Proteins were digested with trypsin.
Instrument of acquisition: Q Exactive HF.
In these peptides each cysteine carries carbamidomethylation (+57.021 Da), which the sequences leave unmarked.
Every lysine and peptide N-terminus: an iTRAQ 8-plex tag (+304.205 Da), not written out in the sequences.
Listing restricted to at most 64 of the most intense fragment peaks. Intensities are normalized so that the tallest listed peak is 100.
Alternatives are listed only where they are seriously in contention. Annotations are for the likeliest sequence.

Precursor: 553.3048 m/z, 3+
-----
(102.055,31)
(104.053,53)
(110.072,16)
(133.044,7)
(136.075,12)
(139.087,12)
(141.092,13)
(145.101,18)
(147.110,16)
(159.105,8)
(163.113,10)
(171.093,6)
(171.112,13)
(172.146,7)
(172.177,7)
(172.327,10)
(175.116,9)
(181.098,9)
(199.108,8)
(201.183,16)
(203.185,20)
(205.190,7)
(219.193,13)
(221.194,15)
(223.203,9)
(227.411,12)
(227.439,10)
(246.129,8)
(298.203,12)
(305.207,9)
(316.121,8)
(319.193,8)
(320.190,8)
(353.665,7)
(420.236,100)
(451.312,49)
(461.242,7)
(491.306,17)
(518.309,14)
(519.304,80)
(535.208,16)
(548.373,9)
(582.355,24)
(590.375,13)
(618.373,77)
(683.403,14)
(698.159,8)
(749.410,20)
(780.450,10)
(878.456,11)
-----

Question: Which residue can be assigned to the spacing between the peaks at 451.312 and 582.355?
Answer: The distance between the peaks is 131.043, which fits the residue mass of methionine (M), 131.040.

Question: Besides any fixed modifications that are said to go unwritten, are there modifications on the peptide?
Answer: No, nothing to report.

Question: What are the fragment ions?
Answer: 451.312 is y1 +K; 582.355 is y2 +M; 683.403 is y3 +T; 780.450 is y4 +P; 420.236 is b1 +D; 519.304 is b2 +V; 618.373 is b3 +V; 749.410 is b4 +M; 878.456 is b5 +E; 491.306 is a2; 590.375 is a3; 102.055 is imm E; 104.053 is imm M; 305.207 is whole tag

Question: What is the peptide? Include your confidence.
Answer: DVVMEPTMK
Estimated confidence: 99%

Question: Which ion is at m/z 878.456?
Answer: At m/z 878.456 the ion is b5, which denotes the first 5 residues (DVVME), charge 1+.

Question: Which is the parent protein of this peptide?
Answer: RNA cytidine acetyltransferase (NAT10, A0A452G5V1), residues 923 to 931.